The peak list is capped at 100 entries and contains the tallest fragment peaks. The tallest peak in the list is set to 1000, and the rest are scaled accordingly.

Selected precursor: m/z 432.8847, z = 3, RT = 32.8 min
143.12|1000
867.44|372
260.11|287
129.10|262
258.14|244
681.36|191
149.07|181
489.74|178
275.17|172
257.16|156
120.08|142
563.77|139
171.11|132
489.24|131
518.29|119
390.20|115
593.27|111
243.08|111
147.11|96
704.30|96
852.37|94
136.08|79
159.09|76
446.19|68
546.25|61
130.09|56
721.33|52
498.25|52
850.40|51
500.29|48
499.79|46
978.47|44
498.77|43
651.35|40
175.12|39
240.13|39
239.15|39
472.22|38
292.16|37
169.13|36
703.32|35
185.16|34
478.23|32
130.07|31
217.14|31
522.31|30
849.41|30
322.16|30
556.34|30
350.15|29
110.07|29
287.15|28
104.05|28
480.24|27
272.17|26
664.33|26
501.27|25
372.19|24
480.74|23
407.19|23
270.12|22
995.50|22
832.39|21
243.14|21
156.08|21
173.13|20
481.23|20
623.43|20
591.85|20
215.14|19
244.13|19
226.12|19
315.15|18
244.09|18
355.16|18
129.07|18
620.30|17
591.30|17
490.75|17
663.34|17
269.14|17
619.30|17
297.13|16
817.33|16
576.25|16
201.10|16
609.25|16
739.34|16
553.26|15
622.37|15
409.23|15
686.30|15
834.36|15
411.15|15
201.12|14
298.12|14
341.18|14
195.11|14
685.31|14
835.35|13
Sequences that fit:
  GLMQWYKDQK: 99%
Chemical formula: C59H89N15O16S | Monoisotopic mass: 1295.6332 Da | Measured neutral mass: 1295.632 Da | Order taken from the database: G1-L2
Identified fragments: 147.11 (y1 +K); 275.17 (y2 +Q); 390.20 (y3 +D); 518.29 (y4 +K); 681.36 (y5 +Y); 341.18 (y5^2); 867.44 (y6 +W); 995.50 (y7 +Q); 498.25 (y7^2); 563.77 (y8^2 +M); 171.11 (b2 +GL); 129.10 (y1-18); 130.09 (y1-17); 257.16 (y2-18); 258.14 (y2-17); 372.19 (y3-18); 500.29 (y4-18); 663.34 (y5-18); 664.33 (y5-17); 978.47 (y7-17); 489.24 (y7-18^2); 489.74 (y7-17^2); 143.12 (a2); 244.09 (int DQ); 244.13 (int KD); 260.11 (int MQ); 287.15 (int QW-28); 292.16 (int YK); 315.15 (int QW); 322.16 (int WY-28); 350.15 (int WY); 407.19 (int YKD); 446.19 (int MQW); 593.27 (int WYKD); 609.25 (int MQWY); 104.05 (M immonium); 136.08 (Y immonium); 159.09 (W immonium)

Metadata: Conditions of this sample: run type: standard. Fragmentation | HCD. Material: synthetic peptides.